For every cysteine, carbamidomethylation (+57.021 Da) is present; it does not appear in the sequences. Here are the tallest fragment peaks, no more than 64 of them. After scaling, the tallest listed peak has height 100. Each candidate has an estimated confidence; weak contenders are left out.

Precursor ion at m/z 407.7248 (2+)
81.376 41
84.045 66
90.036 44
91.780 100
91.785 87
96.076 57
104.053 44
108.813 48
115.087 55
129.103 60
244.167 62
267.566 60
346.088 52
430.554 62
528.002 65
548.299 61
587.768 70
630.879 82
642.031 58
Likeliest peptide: KQAQDPK (prob. 60%)
Measured neutral mass: 813.435 Da
Fragment annotation:
84.045 → immonium Q-NH3
129.103 → y1-H2O
244.167 → y2

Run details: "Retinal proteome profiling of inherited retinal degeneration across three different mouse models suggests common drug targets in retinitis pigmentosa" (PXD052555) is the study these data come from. This sample is of Mus musculus origin. Recorded for this sample: material: retina; genotype: wild type; health: healthy; time: postnatal day 38; setting: dark rearing to postnatal day 28, then cyclic light rearing for 9 days; sex: male. Protein cleavage by trypsin. Acquired on Q Exactive with HCD.